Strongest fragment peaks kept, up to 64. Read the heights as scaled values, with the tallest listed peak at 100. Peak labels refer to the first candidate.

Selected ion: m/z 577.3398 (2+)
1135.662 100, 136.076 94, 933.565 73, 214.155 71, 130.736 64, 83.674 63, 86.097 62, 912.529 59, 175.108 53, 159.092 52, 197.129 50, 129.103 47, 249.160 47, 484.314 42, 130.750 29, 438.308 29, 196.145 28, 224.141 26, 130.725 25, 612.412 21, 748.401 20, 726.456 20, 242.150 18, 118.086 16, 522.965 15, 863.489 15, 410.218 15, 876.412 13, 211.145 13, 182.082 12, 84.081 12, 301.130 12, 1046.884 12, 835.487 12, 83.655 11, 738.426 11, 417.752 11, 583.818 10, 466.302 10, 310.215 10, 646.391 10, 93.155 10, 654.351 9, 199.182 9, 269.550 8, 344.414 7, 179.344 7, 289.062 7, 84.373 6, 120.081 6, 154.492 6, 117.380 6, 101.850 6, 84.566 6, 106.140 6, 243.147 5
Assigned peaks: a2 214.155, imm. L/I 86.097, y8 912.529, y2 175.108, imm. W 159.092, y5 484.314, KPLV internal 438.308, b2-H2O 224.141, y6 612.412, y7 726.456, b2 242.150, y1 118.086, b3-H2O 410.218, imm. K-NH3 84.081, PLV internal 310.215
Suggested sequence: QLWNKPLVGV
Reliability: 99%
Modifications: none
Calculated mass: 1152.6655 Da
Precursor mass error: -0.4 ppm
Intensity explained: 36%
Bond coverage: 6 of 9
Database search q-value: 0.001
Protein match: tRNA N6-adenosine threonylcarbamoyltransferase (OSGEP, Q9NPF4)
Location: 98-107
Observed mass: 1152.665 Da
Order taken from the database: Q1-L2, P6-V8

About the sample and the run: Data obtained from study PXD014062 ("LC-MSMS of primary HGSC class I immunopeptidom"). Material from Homo sapiens was analysed. Measurement was carried out with no protease digestion. Instrument for these spectra: Q Exactive HF.